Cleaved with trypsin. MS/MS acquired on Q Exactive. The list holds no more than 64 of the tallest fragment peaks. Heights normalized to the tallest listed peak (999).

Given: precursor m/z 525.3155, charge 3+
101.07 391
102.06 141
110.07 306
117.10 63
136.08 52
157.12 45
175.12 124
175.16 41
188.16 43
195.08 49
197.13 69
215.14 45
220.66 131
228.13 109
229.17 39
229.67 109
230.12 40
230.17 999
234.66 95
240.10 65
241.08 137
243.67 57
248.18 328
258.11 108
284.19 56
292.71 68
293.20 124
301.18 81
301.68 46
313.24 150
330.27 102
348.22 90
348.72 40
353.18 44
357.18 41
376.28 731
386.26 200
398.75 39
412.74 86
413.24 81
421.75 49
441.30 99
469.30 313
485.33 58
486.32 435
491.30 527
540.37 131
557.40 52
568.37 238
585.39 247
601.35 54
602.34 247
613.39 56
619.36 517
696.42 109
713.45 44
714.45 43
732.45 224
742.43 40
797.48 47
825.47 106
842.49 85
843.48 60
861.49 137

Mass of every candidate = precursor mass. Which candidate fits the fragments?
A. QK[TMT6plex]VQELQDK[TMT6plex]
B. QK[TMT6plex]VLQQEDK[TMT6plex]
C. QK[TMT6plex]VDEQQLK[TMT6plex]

Candidate A: QK[TMT6plex]VQELQDK[TMT6plex]. How many b and y ions does each candidate match? 12 for A, 6 for B and 5 for C.

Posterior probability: 0.99
Peak identities: {"376.28": "y1", "491.30": "y2", "619.36": "y3", "732.45": "y4", "861.49": "y5", "486.32": "b2", "243.67": "b2²⁺", "585.39": "b3", "293.20": "b3²⁺", "713.45": "b4", "842.49": "b5", "421.75": "b5²⁺", "601.35": "y3-H2O", "602.34": "y3-NH3", "301.18": "y3-H2O²⁺", "843.48": "y5-H2O", "469.30": "b2-NH3", "234.66": "b2-H2O²⁺", "568.37": "b3-NH3", "284.19": "b3-H2O²⁺", "696.42": "b4-NH3", "348.22": "b4-H2O²⁺", "348.72": "b4-NH3²⁺", "825.47": "b5-NH3", "412.74": "b5-H2O²⁺", "413.24": "b5-NH3²⁺", "101.07": "a1", "557.40": "a3", "228.13": "int(VQ)", "230.12": "int(QE-CO)", "240.10": "int(QE-H2O)", "258.11": "int(QE)", "357.18": "int(VQE)", "102.06": "imm E", "230.17": "tag ion"}